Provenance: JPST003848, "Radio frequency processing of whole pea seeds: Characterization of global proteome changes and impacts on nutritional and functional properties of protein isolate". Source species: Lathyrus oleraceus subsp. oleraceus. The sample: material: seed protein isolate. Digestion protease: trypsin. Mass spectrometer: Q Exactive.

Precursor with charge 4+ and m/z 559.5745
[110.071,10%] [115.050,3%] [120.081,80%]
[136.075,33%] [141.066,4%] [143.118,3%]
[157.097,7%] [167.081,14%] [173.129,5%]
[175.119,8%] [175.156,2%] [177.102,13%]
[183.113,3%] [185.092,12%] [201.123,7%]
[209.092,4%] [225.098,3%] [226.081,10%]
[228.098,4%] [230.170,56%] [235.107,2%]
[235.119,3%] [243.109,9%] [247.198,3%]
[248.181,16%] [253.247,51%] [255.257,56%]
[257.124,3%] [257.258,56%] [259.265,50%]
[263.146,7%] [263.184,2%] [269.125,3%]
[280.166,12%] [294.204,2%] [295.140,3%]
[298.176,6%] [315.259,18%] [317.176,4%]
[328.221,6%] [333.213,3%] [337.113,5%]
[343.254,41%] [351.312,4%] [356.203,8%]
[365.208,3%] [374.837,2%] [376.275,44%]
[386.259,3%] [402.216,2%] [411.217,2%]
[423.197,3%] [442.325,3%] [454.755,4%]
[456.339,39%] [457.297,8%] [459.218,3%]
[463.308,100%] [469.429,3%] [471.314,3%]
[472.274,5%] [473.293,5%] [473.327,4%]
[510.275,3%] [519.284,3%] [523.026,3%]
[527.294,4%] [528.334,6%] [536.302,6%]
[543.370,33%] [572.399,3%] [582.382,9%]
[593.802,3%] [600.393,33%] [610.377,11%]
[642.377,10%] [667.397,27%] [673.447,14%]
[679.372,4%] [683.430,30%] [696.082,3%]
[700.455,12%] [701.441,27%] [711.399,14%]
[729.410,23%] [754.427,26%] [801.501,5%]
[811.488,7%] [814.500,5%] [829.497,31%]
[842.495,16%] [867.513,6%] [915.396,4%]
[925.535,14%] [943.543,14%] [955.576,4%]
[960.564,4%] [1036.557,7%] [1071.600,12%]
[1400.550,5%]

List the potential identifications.
1. [TMT6plex]-LLSGTQNQPSLLSGFSK[TMT6plex] (prob. 99%)

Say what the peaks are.
- y2, 463.308
- imm. F, 120.081
- whole tag, 230.170
- y1, 376.275
- b1, 343.254
- b2, 456.339
- b3, 543.370
- b4, 600.393
- b6, 829.497
- b5-H2O, 683.430
- b5, 701.441
- y4, 667.397
- y5, 754.427
- a1, 315.259
- b7, 943.543
- b7-H2O, 925.535
- a5, 673.447
- internal-PS-H2O, 167.081
- internal-PSL-H2O, 280.166
- b8, 1071.600
- internal-PS, 185.092
- y3, 610.377
- b4-H2O, 582.382
- internal-QN, 243.109
- b6-H2O, 811.488
- internal-PS-CO, 157.097
- internal-LS, 201.123
- internal-PSL, 298.176
- y6, 867.513
- a6, 801.501
- internal-LS-CO, 173.129
- a4, 572.399
- internal-LS-H2O, 183.113
- internal-FS, 235.107

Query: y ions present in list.
y1, y2, y3, y4, y5 and y6.

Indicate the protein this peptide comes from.
Cupin type-1 domain-containing protein (KIW84_033460, A0A9D5B356, Pisum sativum), residues 159 to 175 (other genes whose proteins hold it: 7).

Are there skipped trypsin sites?
Missed sites: 0.